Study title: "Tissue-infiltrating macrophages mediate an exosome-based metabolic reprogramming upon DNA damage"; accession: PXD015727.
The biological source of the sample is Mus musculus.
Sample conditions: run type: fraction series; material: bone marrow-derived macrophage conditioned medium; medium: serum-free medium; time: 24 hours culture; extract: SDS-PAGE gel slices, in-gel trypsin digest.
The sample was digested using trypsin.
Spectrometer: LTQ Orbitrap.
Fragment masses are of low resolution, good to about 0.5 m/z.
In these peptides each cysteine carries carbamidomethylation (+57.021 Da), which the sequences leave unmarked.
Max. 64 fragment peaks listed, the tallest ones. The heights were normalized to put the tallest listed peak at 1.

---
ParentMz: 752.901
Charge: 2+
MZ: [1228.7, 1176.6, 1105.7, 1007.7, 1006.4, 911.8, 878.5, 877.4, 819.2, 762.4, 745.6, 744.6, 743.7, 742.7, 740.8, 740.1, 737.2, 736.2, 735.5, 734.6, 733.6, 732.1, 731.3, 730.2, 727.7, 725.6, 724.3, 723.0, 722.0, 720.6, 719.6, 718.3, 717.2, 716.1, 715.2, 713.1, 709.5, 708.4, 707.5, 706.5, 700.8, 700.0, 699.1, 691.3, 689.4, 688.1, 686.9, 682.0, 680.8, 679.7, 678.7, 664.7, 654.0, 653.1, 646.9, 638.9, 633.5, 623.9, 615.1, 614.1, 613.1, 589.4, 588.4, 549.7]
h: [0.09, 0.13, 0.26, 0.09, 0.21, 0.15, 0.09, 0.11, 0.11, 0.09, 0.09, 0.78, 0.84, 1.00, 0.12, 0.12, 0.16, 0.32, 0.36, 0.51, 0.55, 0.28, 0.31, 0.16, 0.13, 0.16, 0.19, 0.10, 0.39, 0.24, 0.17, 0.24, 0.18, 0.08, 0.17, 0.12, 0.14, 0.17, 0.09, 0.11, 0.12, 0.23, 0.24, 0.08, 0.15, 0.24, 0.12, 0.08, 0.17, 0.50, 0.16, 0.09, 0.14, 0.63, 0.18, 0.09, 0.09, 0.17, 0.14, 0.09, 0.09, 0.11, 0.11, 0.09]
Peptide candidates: {"TVKAVEDEATKGTR": "near certain, 99%"}
Chemical formula: C62H109N19O24; Intensity explained: 12%; Backbone bonds with an ion: 7 of 13; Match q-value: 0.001; From protein: Talin-1 (Tln1, P26039); Location: 2131-2144; Species: Mus musculus; Neutral mass: 1503.787 Da; Order not fixed by the main ion series: T1-V2, A9-R14
Identified fragments:
mz,ion
633.5,y6
762.4,y7
877.4,y8
1006.4,y9
1105.7,y10
1176.6,y11
653.1,y12(2+)
725.6,b7-18